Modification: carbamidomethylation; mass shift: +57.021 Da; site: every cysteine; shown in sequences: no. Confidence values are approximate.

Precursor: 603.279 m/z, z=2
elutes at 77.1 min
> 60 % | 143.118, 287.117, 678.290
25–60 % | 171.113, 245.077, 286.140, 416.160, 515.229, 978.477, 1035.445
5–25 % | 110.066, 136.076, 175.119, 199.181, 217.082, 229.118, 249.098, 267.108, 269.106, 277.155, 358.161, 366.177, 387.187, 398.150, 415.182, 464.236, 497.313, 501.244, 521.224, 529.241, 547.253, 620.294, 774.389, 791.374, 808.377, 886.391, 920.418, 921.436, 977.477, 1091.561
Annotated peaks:
ion	m/z
y2	287.12
y3	416.16
y4	515.23
y5	678.29
y6	791.37
y7	920.42
y8	1035.45
b2	171.11
b3	286.14
b4	415.18
y2-H2O	269.11
y3-H2O	398.15
y6-H2O++	387.19
a2	143.12
int DE-CO	217.08
int ID	229.12
int DE	245.08
int EH-H2O	249.10
int EH	267.11
int IY	277.16
int IDE	358.16
int VEH	366.18
int DEIY	521.22
int YVEH	529.24
imm. Y	136.08
Possible peptides: {"GIDEIYVEHM": "almost certain"}
PTMs: none | Chemical formula: C53H80N12O18S | Share of listed intensity explained: 82% | Bonds covered: 7 of 9 | Measured neutral mass: 1204.543 Da | Termini: one end was not made by the enzyme

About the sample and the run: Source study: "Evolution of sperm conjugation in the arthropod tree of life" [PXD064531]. Experimental condition: organism: Cuerna striata; material: spermatostyles (pooled from several males); extract: SDS-PAGE gel slice, in-gel tryptic digest; fraction: gel slice 4. The enzyme used for digestion was trypsin. The mass spectrometer was Orbitrap Fusion Lumos.